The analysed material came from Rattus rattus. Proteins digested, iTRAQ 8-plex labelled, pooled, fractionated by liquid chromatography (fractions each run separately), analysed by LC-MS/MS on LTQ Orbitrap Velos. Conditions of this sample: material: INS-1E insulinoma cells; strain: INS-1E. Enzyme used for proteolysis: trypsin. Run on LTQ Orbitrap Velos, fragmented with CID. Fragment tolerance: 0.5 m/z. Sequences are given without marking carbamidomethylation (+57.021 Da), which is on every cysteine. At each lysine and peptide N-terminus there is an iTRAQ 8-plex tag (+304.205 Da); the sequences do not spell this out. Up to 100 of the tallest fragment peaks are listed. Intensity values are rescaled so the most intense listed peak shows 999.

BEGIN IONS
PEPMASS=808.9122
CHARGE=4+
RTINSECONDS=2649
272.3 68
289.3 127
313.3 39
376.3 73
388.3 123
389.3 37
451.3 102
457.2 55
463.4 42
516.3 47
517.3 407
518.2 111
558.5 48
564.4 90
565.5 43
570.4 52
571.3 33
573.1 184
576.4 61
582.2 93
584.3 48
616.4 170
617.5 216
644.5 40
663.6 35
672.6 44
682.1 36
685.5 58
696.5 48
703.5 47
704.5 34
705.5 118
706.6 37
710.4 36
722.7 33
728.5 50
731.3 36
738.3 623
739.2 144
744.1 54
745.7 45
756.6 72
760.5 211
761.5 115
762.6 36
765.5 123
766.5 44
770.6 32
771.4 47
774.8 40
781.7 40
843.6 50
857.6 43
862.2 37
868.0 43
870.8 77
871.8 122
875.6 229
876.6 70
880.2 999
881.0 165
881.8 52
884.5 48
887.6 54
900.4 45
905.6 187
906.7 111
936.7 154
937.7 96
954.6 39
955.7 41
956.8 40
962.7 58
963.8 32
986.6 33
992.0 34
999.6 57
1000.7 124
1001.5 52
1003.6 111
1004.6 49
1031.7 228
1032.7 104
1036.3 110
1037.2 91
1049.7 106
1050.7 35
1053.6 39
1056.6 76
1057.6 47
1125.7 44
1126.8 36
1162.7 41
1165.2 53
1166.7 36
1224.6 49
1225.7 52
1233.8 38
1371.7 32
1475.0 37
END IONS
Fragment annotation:
mz,ion
289.3,y2 +NR
388.3,y3 +V
517.3,y4 +E
616.4,y5 +V
703.5,y6 +S
760.5,y7 +G
875.6,y8 +D
1003.6,y9 +Q
880.2,y16²⁺
936.7,y17²⁺ +L
1000.7,y18²⁺ +Q
1036.3,y19²⁺ +A
376.3,b1 +A
463.4,b2 +S
576.4,b3 +L
705.5,b4 +E
905.6,b6 +TV
962.7,b7 +G
1049.7,b8 +S
1162.7,b9 +L
1233.8,b10 +A
617.5,b10²⁺
1475.0,b12 +QL
738.3,b12²⁺
1056.6,y10-H2O
887.6,b6-H2O
1031.7,b8-H2O
389.3,y3 13C
518.2,y4 13C
706.6,b4 13C
761.5,y7 13C
876.6,y8 13C
906.7,b6 13C
963.8,b7 13C
1004.6,y9 13C
1032.7,b8-H2O 13C
1050.7,b8 13C
Peptide matches:
1. ASLETVGSLAQLPDQQDTAQDGSVEVNR	very high, 99%
Modifications: only the fixed ones
Formula: C127[13C]7H222N39[15N]O52
Precursor error: +1.1 ppm
Matched intensity: 60%
Backbone bonds with an ion: 19 of 27
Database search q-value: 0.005
Protein match: Golgin A3 (Golga3, D3ZLD5)
Position in protein: 26-53
Observed mass: 3231.620 Da
Order not fixed by the main ion series: T5-V6, P13-A19, N27-R28